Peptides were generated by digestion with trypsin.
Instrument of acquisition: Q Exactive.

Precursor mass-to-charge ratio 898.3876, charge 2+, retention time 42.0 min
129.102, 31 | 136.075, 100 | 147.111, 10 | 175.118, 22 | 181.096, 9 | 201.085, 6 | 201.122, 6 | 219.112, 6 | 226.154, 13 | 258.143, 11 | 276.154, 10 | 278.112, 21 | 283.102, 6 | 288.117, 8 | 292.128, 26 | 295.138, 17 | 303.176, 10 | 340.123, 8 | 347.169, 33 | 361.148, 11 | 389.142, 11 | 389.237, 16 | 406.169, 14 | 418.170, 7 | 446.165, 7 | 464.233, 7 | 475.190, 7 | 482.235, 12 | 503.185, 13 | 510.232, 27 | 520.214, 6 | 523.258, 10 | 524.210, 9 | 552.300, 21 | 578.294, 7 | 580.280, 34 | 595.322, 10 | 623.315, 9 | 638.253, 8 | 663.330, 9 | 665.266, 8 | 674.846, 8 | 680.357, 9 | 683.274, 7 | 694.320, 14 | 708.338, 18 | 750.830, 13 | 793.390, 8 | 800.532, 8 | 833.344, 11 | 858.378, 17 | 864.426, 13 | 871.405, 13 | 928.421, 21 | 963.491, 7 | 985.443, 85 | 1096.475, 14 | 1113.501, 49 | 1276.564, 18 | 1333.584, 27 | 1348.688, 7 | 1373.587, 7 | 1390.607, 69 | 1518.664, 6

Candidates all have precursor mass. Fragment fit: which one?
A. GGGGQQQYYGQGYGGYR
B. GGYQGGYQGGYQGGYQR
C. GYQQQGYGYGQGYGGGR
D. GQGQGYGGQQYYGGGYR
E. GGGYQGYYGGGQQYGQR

Option B.

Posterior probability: 90%
What each peak is: 136.075 is imm Y, 175.118 is y1, 278.112 is b3, 292.128 is YQ internal, 303.176 is y2, 389.142 is b4-NH3, 406.169 is b4, 446.165 is b5-NH3, 503.185 is b6-NH3, 520.214 is b6, 523.258 is y4, 580.280 is y5, 665.266 is b7-H2O, 683.274 is b7, 708.338 is y6, 871.405 is y7, 928.421 is y8, 985.443 is y9, 1096.475 is y10-NH3, 1113.501 is y10, 1276.564 is y11, 1333.584 is y12, 1373.587 is y13-NH3, 1390.607 is y13, 1518.664 is y14
Probably co-isolated: KAEAEAEEPKEEEEEVAVTESTEK [z=3] - 147.111 is y1, 276.154 is y2, 464.233 is y4, 694.320 is y6, 793.390 is y7, 858.378 is b8, 864.426 is y8, 963.491 is y9